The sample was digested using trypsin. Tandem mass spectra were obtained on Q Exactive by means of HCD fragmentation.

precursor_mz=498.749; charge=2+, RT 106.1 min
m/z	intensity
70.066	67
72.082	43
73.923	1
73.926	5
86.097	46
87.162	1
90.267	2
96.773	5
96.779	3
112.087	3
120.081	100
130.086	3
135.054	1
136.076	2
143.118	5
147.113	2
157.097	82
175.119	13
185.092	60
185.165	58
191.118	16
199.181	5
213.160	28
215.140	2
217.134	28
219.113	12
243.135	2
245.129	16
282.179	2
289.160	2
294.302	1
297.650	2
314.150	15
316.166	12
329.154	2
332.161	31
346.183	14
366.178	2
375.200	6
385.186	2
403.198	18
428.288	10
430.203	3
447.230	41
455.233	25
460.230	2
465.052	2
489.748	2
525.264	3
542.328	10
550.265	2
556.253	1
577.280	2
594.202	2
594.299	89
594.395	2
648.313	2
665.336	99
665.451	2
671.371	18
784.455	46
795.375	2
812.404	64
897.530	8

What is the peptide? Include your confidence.
SPFAFTGNR
Estimated probability: 0.99

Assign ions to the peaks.
175.119 y1
289.160 y2
346.183 y3
447.230 y4
594.299 y5
297.650 y5++
665.336 y6
812.404 y7
455.233 y8++
185.092 b2
332.161 b3
403.198 b4
550.265 b5
329.154 y3-NH3
430.203 y4-NH3
648.313 y6-NH3
795.375 y7-NH3
314.150 b3-H2O
385.186 b4-H2O
157.097 a2
375.200 a4
489.748 precursor-H2O++
191.118 internal-FA-CO
217.134 internal-PF-CO
219.113 internal-FA
245.129 internal-PF
316.166 internal-PFA
366.178 internal-FAF
70.066 imm. P
112.087 imm. R-NH3
120.081 imm. F

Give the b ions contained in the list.
b2, b3, b4 and b5.

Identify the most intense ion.
mz=120.081; ion=imm. F; description=the immonium ion of phenylalanine

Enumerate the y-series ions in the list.
y1, y2, y3, y4, y5, y6, y7 and y8.

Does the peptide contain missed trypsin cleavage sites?
There are none.